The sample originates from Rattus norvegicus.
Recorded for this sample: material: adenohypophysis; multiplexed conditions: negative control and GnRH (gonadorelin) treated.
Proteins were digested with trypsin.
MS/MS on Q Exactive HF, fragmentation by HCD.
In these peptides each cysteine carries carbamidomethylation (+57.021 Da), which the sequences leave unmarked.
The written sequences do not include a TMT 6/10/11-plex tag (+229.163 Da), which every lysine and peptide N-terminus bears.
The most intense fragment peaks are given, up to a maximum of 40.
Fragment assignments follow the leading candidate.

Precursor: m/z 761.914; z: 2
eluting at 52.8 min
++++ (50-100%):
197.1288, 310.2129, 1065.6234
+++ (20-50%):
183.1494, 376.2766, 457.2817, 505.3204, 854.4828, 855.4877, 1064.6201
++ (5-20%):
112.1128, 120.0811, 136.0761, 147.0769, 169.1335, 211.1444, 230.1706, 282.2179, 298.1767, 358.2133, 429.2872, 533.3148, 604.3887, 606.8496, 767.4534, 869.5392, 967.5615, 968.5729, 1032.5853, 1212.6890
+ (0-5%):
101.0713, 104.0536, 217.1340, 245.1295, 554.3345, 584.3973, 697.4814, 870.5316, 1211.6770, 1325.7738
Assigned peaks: 101.0713 [imm. Q], 104.0536 [imm. M], 136.0761 [imm. Y], 147.0769 [y1], 230.1706 [tag ion], 584.3973 [b4], 697.4814 [b5], 869.5392 [b7], 1032.5853 [b8]
Top hit: GLLALGDYMNVQ
P(correct): 70%
Observed mass: 1521.813 Da